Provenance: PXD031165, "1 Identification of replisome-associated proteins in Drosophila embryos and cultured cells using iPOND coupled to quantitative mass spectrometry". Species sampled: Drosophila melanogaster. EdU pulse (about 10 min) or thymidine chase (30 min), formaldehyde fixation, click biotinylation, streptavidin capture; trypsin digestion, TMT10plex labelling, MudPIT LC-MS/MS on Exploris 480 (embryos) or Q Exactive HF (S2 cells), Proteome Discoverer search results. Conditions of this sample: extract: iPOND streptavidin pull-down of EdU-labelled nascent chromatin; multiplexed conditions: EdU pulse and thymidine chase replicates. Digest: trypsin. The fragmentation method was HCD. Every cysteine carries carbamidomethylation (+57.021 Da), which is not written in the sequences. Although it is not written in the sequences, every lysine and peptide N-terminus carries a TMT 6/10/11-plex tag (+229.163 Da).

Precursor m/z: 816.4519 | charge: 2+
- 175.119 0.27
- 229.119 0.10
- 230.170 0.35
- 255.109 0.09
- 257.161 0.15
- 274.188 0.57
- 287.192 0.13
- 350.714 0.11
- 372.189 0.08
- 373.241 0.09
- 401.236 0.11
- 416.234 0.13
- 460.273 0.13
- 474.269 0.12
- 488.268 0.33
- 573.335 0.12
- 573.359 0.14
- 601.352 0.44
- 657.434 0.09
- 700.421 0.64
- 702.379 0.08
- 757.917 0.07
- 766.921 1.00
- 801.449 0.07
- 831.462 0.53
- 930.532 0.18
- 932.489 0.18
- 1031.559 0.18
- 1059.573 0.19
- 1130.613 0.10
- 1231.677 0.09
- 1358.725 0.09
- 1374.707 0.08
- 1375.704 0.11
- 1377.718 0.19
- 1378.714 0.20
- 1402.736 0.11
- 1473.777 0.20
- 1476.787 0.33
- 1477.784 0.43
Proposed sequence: GNSIVMVEALDRV [very high, 99%]
Calculated mass: 1630.8915 Da | Precursor error: -1.4 ppm | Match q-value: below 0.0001 | Protein match: Probable small nuclear ribonucleoprotein G (SNRPG, Q9VXE0) | Protein positions: 64-76 | Organism: Drosophila melanogaster | Neutral mass: 1630.889 Da | Order taken from the database: L10-D11
Fragment assignments: 274.188 -> y2+, 573.335 -> y5+, 702.379 -> y6+, 801.449 -> y7+, 932.489 -> y8+, 1031.559 -> y9+, 1231.677 -> y11+, 287.192 -> b1+, 401.236 -> b2+, 488.268 -> b3+, 601.352 -> b4+, 700.421 -> b5+, 831.462 -> b6+, 930.532 -> b7+, 1059.573 -> b8+, 1130.613 -> b9+, 1358.725 -> b11+, 757.917 -> b12++, 257.161 -> y2-NH3+, 372.189 -> y3-NH3+, 373.241 -> a2+, 460.273 -> a3+, 573.359 -> a4+, 229.119 -> int VE, 230.170 -> cleaved tag